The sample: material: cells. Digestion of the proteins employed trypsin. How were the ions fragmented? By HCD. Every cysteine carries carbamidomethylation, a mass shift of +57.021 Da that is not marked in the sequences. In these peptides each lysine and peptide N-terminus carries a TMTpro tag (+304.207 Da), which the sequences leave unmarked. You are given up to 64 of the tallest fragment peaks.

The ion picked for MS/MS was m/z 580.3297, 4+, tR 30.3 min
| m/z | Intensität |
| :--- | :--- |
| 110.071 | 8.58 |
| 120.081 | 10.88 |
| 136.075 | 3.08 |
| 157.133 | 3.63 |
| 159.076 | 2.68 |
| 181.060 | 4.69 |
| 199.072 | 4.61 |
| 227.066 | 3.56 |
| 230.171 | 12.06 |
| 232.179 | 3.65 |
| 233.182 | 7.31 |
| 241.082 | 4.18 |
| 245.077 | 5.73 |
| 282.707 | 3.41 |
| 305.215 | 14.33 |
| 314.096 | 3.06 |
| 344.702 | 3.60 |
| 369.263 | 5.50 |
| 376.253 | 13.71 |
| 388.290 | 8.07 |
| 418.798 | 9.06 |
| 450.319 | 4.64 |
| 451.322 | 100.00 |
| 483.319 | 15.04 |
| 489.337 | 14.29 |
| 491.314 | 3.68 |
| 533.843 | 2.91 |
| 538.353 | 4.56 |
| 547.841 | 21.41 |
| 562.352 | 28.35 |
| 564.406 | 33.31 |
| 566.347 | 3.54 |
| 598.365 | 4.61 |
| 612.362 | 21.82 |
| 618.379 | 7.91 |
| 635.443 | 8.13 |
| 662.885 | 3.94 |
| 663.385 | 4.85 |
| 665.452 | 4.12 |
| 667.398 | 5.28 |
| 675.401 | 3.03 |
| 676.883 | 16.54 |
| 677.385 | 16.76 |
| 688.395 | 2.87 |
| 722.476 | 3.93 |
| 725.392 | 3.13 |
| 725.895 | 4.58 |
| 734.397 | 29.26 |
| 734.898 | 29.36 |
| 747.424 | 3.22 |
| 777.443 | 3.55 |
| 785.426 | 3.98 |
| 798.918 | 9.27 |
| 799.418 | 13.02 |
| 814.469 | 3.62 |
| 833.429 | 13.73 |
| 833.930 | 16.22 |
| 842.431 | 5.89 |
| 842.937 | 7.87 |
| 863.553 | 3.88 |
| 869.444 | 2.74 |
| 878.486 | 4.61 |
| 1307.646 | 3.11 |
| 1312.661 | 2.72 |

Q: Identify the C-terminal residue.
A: Lysine, i.e. K.

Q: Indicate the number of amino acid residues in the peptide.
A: Length: 12 residues.

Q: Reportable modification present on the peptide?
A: No modification to report.

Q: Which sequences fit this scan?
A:
* KVEEEEDESALK | 99%

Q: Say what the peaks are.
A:
159.076  internal SA
227.066  internal ED-H2O
245.077  internal ED
282.707  y2++
305.215  whole tag
369.263  b1++
418.798  b2++
451.322  y1
483.319  b3++
547.841  b4++
564.406  y2
612.362  b5++
635.443  y3
676.883  b6++
677.385  b6++ M+1
722.476  y4
725.392  b7-H2O++
725.895  b7-H2O++ M+1
734.397  b7++
734.898  b7++ M+1
798.918  b8++
799.418  b8++ M+1
833.429  b9-H2O++
833.930  b9-H2O++ M+1
842.431  b9++
842.937  b9++ M+1
869.444  b10-NH3++

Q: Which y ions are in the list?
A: y1, y2, y3 and y4.